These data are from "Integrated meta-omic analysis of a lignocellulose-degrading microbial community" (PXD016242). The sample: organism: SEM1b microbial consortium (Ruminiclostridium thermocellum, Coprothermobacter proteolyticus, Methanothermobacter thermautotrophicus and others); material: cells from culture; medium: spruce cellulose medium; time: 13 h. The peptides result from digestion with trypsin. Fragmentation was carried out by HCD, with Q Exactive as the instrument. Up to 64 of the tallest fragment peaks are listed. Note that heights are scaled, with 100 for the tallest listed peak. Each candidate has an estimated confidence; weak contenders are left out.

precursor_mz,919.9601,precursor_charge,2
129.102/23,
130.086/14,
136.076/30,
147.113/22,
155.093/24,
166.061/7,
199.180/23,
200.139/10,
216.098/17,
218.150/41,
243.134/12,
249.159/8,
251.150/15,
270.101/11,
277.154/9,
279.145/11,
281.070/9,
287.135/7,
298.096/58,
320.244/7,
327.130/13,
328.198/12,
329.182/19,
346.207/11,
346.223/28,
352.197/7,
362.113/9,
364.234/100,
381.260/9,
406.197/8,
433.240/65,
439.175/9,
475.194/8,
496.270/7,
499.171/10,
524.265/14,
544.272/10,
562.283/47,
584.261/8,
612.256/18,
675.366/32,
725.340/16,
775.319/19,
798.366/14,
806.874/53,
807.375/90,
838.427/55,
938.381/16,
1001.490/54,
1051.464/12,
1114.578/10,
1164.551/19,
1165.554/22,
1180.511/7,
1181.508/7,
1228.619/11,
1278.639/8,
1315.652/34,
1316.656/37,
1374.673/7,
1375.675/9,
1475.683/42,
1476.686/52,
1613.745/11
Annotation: 147.113 = y1 +K; 218.150 = y2 +A; 346.207 = y3 +Q; 433.240 = y4 +S; 562.283 = y5 +E; 675.366 = y6 +I; 1114.578 = y9 +LYY; 1228.619 = y10 +N; 1315.652 = y11 +S; 1475.683 = y12 +C[+57.0215]; 806.874 = y13^2+ +H; 364.234 = b3 +LIH; 524.265 = b4 +C[+57.0215]; 725.340 = b6 +SN; 838.427 = b7 +L; 1001.490 = b8 +Y; 1164.551 = b9 +Y; 129.102 = y1-H2O; 130.086 = y1-NH3; 200.139 = y2-H2O; 328.198 = y3-H2O; 329.182 = y3-NH3; 544.272 = y5-H2O; 798.366 = y13-NH3^2+; 346.223 = b3-H2O; 1476.686 = b12-NH3; 199.180 = a2; 496.270 = a4; 216.098 = SQ internal; 243.134 = IE internal; 249.159 = LY-CO internal; 251.150 = IH internal; 270.101 = HC[+57.0215]-CO internal; 277.154 = LY internal; 287.135 = SQA internal; 298.096 = HC[+57.0215] internal; 362.113 = C[+57.0215]SN internal; 406.197 = YIE internal; 475.194 = C[+57.0215]SNL internal; 499.171 = HC[+57.0215]SN internal; 136.076 = imm Y; 807.375 = y13^2+ iso1; 1165.554 = b9 iso1; 1316.656 = y11 iso1
Likeliest peptide: LIHC[+57.0215]SNLYYIESQAK, probability 0.99
Calculated mass: 1837.9033 Da
Precursor error: +1.3 ppm
Intensity explained: 84%
Cleavages seen: 13 of 14
Source protein: Acetylornithine aminotransferase (argD, A3DGK8)
Residues: 72-86
Species: Acetivibrio thermocellus
Stretches of unproven order: none